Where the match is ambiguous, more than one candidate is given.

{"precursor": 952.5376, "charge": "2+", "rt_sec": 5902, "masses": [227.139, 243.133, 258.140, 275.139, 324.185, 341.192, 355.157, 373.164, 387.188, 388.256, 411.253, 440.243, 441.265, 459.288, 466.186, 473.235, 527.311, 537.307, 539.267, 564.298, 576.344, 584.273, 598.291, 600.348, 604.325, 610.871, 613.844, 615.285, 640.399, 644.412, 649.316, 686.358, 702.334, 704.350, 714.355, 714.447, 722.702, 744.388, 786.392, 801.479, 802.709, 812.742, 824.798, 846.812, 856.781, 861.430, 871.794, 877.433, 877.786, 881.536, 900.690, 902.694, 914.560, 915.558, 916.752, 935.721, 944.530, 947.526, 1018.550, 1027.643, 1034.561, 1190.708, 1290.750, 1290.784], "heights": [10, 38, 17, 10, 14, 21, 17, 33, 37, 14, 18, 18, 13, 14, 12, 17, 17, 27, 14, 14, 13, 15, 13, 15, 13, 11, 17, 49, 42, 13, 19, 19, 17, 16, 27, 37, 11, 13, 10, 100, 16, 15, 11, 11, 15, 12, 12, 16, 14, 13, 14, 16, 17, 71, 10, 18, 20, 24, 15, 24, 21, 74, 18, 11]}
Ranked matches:
1) ELVSGEVYLLSALAALQK: probable
Molecular formula: C87H146N20O27
Mass error: -3.1 ppm
Matched intensity: 33%
Bonds covered: 9 of 17
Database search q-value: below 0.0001
Protein: HEAT repeat-containing protein 1 (HEATR1, F1MDU9)
Species: Bos taurus
Observed mass: 1903.061 Da
Order taken from the database: E1-L2, V3-E6, A12-A14, L16-K18
Annotated peaks:
- 243.13: b2
- 258.14: y2-17
- 324.19: b3-18
- 388.26: y3
- 459.29: y4
- 615.29: b6
- 714.36: b7
- 714.45: y7
- 801.48: y8
- 877.43: b8
- 914.56: y9
- 1027.64: y10
- 1190.71: y11

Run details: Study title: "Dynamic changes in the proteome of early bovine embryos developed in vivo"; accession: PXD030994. The biological material was derived from Bos taurus. Sample details: strain: Holstein (donor dams); material: pooled embryos; setting: developed in vivo; time: blastocyst. enzyme=trypsin. Spectra from timsTOF Pro.